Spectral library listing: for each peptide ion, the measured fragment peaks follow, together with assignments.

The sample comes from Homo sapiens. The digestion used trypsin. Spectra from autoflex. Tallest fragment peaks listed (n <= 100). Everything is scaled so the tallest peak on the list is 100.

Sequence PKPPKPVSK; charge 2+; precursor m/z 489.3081
MZ=204.08; int=3
MZ=226.08; int=3
MZ=226.15; int=8; annotation=b2
MZ=227.10; int=3
MZ=239.10; int=3
MZ=240.15; int=3
MZ=251.15; int=3
MZ=254.15; int=2
MZ=257.11; int=2
MZ=258.11; int=2
MZ=262.12; int=2
MZ=281.19; int=2
MZ=290.63; int=2
MZ=311.11; int=3
MZ=337.11; int=3
MZ=338.17; int=2
MZ=341.21; int=2
MZ=345.19; int=3
MZ=345.22; int=2
MZ=359.16; int=2
MZ=368.24; int=4
MZ=376.73; int=30; annotation=y7 2+
MZ=378.12; int=2
MZ=380.20; int=3
MZ=390.19; int=3
MZ=404.24; int=3
MZ=415.22; int=3
MZ=419.21; int=2
MZ=420.25; int=2
MZ=424.22; int=3
MZ=426.24; int=2
MZ=430.26; int=4; annotation=y4
MZ=430.28; int=3
MZ=431.23; int=3
MZ=432.27; int=2; annotation=y8-NH3 2+
MZ=432.74; int=2
MZ=433.22; int=3
MZ=445.22; int=2
MZ=451.27; int=2
MZ=453.22; int=3
MZ=454.71; int=3
MZ=473.21; int=3
MZ=480.21; int=2
MZ=481.71; int=3
MZ=481.75; int=2
MZ=481.76; int=2
MZ=492.24; int=3
MZ=496.25; int=2
MZ=509.29; int=2
MZ=509.30; int=3
MZ=519.33; int=4; annotation=int. PPKPV
MZ=527.28; int=4
MZ=531.26; int=2
MZ=543.28; int=2
MZ=548.21; int=2
MZ=550.24; int=3
MZ=558.35; int=3; annotation=y5
MZ=561.29; int=2
MZ=568.29; int=3
MZ=582.21; int=2
MZ=585.34; int=2
MZ=588.35; int=4
MZ=589.34; int=2
MZ=596.28; int=2
MZ=600.30; int=3
MZ=600.84; int=3
MZ=604.30; int=2
MZ=606.36; int=3
MZ=617.34; int=2
MZ=624.37; int=6
MZ=634.38; int=2
MZ=638.41; int=4
MZ=646.32; int=3
MZ=647.31; int=4
MZ=653.82; int=3
MZ=655.41; int=24; annotation=y6
MZ=657.34; int=2
MZ=666.28; int=2
MZ=687.33; int=3
MZ=701.35; int=3
MZ=718.40; int=3
MZ=723.32; int=3
MZ=723.43; int=2
MZ=727.40; int=7
MZ=728.39; int=2
MZ=729.40; int=6
MZ=745.40; int=5
MZ=746.39; int=2
MZ=746.41; int=10
MZ=749.99; int=2
MZ=752.47; int=100; annotation=y7
MZ=760.40; int=2
MZ=773.28; int=2
MZ=779.37; int=2
MZ=780.38; int=2
MZ=813.42; int=2
MZ=818.41; int=2
MZ=831.42; int=2
MZ=847.25; int=2
MZ=880.38; int=2
Estimated confidence: 90%

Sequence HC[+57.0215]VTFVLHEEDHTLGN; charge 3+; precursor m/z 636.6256
MZ=224.16; int=32
MZ=298.10; int=17; annotation=b2
MZ=303.16; int=16; annotation=y3
MZ=325.18; int=18
MZ=354.13; int=22
MZ=358.16; int=20
MZ=375.14; int=17
MZ=375.64; int=24
MZ=404.22; int=20; annotation=y4
MZ=418.68; int=17
MZ=423.18; int=18
MZ=488.29; int=16
MZ=492.89; int=21
MZ=498.22; int=30; annotation=b4
MZ=498.28; int=21
MZ=502.23; int=33
MZ=502.90; int=40
MZ=509.80; int=21
MZ=521.24; int=21
MZ=526.22; int=39; annotation=y9 2+
MZ=526.24; int=22
MZ=526.58; int=19
MZ=530.58; int=19
MZ=535.57; int=26
MZ=536.24; int=86
MZ=539.25; int=16
MZ=541.27; int=33; annotation=y5
MZ=558.92; int=51
MZ=573.93; int=26
MZ=574.28; int=21
MZ=575.63; int=22
MZ=576.72; int=26
MZ=577.93; int=23
MZ=580.86; int=22
MZ=583.34; int=19
MZ=591.28; int=16
MZ=592.61; int=42
MZ=592.94; int=98
MZ=593.05; int=20
MZ=593.30; int=20
MZ=595.32; int=44
MZ=614.79; int=18
MZ=616.28; int=24
MZ=620.50; int=16
MZ=621.96; int=16
MZ=626.81; int=25
MZ=627.84; int=31
MZ=628.32; int=20
MZ=630.63; int=57; annotation=p-H2O 3+
MZ=630.95; int=60; annotation=p-NH3 3+
MZ=631.29; int=34
MZ=631.63; int=46
MZ=632.68; int=24
MZ=645.27; int=31
MZ=645.29; int=18; annotation=b5
MZ=655.81; int=18
MZ=662.32; int=22
MZ=681.28; int=16
MZ=684.31; int=22; annotation=b11 2+
MZ=684.80; int=38
MZ=701.82; int=19
MZ=706.34; int=19
MZ=717.85; int=19
MZ=725.32; int=17
MZ=726.33; int=24; annotation=b6-H2O
MZ=730.84; int=17
MZ=734.82; int=21
MZ=738.82; int=25
MZ=738.84; int=24
MZ=739.33; int=33
MZ=744.34; int=100; annotation=b6
MZ=747.71; int=20
MZ=750.35; int=20
MZ=752.84; int=28; annotation=b12 2+
MZ=770.82; int=18
MZ=773.71; int=24
MZ=785.34; int=26; annotation=y7
MZ=790.38; int=20
MZ=793.35; int=17
MZ=794.36; int=27; annotation=b13-H2O 2+
MZ=803.86; int=77
MZ=805.89; int=33; annotation=y14 2+
MZ=810.88; int=17
MZ=811.45; int=17
MZ=812.43; int=18
MZ=812.99; int=16
MZ=828.87; int=18
MZ=834.38; int=27
MZ=850.89; int=17; annotation=b14-H2O 2+
MZ=853.87; int=20
MZ=857.41; int=17
MZ=857.43; int=47; annotation=b7
MZ=859.47; int=17
MZ=862.38; int=21
MZ=882.15; int=21
MZ=885.91; int=19; annotation=y15 2+
MZ=895.02; int=19
MZ=914.38; int=53; annotation=y8
MZ=1051.43; int=42; annotation=y9
MZ=1164.54; int=20; annotation=y10
Estimated confidence: 99%